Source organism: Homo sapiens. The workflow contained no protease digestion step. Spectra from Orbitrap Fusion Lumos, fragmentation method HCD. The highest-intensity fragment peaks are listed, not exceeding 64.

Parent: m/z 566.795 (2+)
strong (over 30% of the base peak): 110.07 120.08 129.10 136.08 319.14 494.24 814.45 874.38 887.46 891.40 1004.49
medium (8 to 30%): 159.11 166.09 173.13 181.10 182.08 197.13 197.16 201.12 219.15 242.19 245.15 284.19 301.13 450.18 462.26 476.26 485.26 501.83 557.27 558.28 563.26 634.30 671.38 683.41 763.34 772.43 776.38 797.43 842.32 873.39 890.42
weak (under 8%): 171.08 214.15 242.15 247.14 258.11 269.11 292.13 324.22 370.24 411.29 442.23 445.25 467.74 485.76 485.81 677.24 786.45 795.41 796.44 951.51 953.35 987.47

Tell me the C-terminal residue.
Y, tyrosine.

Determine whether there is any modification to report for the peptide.
No reportable modification.

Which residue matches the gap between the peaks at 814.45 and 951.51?
The spacing of 137.06 matches histidine (H), whose residue mass is 137.06.

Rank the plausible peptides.
  KLQEALMHY - high

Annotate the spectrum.
H immonium 110.07, Y immonium 136.08, y1 182.08, internal LQ-28 214.15, internal LQ 242.15, b2 242.19, internal QE 258.11, internal MH 269.11, y2-18 301.13, y2 319.14, b3 370.24, internal LQEA 442.23, y3 450.18, b8-17(2+) 467.74, b8(2+) 476.26, precursor-17(2+) 558.28, y4 563.26, y5 634.30, b6 683.41, y6 763.34, a7 786.45, b7-18 796.44, b7-17 797.43, b7 814.45, y7-18 873.39, y7-17 874.38, y7 891.40, b8 951.51, y8 1004.49

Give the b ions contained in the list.
b2, b3, b6, b7 and b8.